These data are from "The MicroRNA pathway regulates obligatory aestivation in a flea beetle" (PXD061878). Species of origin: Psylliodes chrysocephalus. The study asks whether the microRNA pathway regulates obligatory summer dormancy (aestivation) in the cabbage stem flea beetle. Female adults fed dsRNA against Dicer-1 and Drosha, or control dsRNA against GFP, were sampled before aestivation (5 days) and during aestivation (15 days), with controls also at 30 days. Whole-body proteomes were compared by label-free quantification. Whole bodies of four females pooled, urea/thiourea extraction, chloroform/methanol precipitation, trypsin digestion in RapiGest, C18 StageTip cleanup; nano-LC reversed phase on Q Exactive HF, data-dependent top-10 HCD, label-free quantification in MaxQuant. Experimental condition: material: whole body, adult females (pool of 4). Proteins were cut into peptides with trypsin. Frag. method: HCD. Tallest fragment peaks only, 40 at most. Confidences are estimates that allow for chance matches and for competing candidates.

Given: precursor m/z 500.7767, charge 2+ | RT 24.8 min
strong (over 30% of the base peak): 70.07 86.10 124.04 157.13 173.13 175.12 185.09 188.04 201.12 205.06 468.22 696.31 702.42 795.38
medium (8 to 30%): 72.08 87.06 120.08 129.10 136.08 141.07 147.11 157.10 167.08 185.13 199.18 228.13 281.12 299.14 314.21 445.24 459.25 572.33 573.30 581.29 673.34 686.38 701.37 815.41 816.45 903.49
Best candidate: PSNPPIFTK
Probability correct: 0.95
PTMs: none; Formula: C47H73N11O13; Monoisotopic mass: 999.5389 Da; Explained intensity: 37%; Cleavages seen: 4 of 8; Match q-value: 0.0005; From protein: Titin (PSYICH_LOCUS13344, A0A9P0D1M7); Residues: 4410-4418; Protein's organism: Psylliodes chrysocephalus; Residues whose order the peaks leave open: P4-T8
What each peak is:
- immonium P, 70.07
- immonium L/I, 86.10
- y6, 702.42
- b2, 185.09
- a2, 157.10
- b3-H2O, 281.12
- y8, 903.49
- immonium F, 120.08
- immonium N, 87.06
- y1-H2O, 129.10
- b3, 299.14
- y1, 147.11
- b2-H2O, 167.08